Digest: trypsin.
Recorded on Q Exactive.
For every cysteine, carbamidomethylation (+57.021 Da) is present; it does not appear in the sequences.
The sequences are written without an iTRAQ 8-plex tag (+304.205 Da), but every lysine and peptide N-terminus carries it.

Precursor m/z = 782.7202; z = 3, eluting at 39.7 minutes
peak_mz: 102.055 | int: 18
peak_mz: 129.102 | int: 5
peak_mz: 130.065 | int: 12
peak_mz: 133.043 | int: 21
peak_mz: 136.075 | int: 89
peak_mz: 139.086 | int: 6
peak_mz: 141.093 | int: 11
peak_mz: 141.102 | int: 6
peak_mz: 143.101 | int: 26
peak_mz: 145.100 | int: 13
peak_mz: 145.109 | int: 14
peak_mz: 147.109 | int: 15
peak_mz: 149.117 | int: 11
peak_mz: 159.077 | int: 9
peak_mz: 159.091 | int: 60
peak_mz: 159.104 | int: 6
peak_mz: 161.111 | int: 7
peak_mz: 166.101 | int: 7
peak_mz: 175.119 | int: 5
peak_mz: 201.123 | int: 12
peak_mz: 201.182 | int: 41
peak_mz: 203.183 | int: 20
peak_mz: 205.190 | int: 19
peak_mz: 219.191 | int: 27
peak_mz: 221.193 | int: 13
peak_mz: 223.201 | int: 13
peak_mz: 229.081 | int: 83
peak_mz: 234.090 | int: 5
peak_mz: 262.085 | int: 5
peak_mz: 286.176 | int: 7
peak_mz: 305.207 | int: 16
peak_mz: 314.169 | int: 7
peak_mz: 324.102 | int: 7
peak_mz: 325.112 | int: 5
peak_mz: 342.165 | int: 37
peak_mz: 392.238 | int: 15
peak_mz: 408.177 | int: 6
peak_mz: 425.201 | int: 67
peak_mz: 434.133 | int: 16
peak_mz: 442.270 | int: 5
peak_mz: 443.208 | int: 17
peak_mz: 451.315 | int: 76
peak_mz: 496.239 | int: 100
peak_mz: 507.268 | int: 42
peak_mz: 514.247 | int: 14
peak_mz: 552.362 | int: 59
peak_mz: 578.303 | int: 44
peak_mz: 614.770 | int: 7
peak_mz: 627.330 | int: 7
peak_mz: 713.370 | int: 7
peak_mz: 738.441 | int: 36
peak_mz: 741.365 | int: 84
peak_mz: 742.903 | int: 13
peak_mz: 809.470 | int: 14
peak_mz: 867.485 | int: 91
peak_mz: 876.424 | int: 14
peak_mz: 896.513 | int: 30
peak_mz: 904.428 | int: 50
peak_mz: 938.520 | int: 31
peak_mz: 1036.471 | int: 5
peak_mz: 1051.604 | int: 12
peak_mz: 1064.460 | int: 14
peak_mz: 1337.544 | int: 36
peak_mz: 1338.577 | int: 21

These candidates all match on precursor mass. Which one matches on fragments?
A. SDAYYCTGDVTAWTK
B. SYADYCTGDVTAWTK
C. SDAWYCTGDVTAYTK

SDAYYCTGDVTAWTK, candidate A. How many b and y ions match? 11 for A, 9 for B and 5 for C.

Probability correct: 0.99
Explained peaks:
| m/z | ion |
|---|---|
| 133.04 | C(cam) immonium |
| 136.08 | Y immonium |
| 159.09 | W immonium |
| 392.24 | b(1) |
| 434.13 | CTGD internal |
| 451.32 | y(1) |
| 507.27 | b(2) |
| 552.36 | y(2) |
| 578.30 | b(3) |
| 713.37 | a(4) |
| 738.44 | y(3) |
| 741.37 | b(4) |
| 809.47 | y(4) |
| 904.43 | b(5) |
| 1064.46 | b(6) |
| 1337.54 | b(9) |